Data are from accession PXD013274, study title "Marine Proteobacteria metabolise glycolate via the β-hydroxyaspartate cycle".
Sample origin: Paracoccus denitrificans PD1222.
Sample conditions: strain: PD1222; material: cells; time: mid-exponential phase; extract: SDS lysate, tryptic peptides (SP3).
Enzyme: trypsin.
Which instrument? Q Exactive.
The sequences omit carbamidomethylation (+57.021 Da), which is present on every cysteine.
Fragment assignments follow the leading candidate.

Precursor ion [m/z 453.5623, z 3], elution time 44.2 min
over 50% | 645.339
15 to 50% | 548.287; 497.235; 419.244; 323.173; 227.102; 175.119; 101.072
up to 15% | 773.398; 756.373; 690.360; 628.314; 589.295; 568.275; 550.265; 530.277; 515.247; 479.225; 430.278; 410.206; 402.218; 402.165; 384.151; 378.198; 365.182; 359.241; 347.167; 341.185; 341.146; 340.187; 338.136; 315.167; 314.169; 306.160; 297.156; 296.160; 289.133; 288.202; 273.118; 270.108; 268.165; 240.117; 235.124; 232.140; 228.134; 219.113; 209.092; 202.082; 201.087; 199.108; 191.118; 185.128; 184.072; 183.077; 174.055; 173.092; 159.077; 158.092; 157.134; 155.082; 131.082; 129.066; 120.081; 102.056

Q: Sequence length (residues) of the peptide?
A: Length: 12 residues.

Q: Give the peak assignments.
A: 101.07 = Imm-Q, 102.06 = a1, 131.08 = int(SA-CO), 157.13 = int(AL-CO), 158.09 = y1-NH3, 159.08 = int(SA), 173.09 = a2, 175.12 = y1, 183.08 = b2-H2O, 184.07 = int(NS-H2O), 185.13 = int(AL), 199.11 = int(PE-CO), 201.09 = b2, 202.08 = int(NS), 209.09 = int(PE-H2O), 227.10 = int(PE), 228.13 = int(LN), 273.12 = int(NSA), 289.13 = y2-NH3, 296.16 = b3-H2O, 297.16 = int(AQP), 306.16 = y2, 314.17 = b3, 315.17 = int(LNS), 323.17 = y5(2+), 340.19 = int(PEL), 378.20 = y6-H2O(2+), 402.22 = y3-NH3, 410.21 = b4-H2O, 419.24 = y3, 497.24 = b5-H2O, 515.25 = b5, 530.28 = y4-H2O, 548.29 = y4, 568.28 = b6-H2O, 628.31 = y5-NH3, 645.34 = y5, 756.37 = y6-NH3, 773.40 = y6

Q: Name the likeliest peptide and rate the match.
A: EALNSAQPELMR 99%

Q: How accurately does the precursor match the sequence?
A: The calculated m/z equals 453.5626; accordingly, the error equals -0.7 ppm.